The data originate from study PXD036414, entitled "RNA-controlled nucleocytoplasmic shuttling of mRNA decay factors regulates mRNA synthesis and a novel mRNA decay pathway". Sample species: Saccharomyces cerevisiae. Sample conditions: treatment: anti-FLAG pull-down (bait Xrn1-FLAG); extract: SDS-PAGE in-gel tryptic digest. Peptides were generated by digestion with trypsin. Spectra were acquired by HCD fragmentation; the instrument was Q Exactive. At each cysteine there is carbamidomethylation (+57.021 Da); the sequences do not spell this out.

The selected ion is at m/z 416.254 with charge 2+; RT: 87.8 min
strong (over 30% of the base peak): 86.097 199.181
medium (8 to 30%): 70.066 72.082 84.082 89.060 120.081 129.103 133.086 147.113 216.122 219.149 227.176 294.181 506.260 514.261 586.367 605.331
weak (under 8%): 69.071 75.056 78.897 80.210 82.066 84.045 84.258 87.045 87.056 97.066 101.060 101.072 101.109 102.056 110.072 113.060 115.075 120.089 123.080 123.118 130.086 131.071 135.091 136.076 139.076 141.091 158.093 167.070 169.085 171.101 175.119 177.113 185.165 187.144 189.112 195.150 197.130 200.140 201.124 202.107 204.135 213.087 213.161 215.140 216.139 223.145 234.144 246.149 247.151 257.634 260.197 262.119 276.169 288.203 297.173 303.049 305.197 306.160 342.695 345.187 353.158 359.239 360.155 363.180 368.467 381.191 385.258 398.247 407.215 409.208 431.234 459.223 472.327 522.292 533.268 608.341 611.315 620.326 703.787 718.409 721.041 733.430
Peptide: LIVPDFK [0.99]
Modifications: none
Chemical formula: C41H66N8O10
Cleavages seen: 6 of 6
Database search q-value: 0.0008
Protein: Regulatory protein ADR1 (ADR1, P07248)
Position in protein: 382-388
Residues the ladder does not order: none
Annotation:
147.11: y1
294.18: y2
409.21: y3
506.26: y4
605.33: y5
718.41: y6
227.18: b2
129.10: y1-H2O
130.09: y1-NH3
276.17: y2-H2O
199.18: a2
185.17: int IV-CO
197.13: int VP
213.09: int PD
213.16: int IV
360.16: int PDF
459.22: int VPDF
70.07: immonium P
72.08: immonium V
84.08: immonium K-NH3
86.10: immonium L/I
101.11: immonium K
120.08: immonium F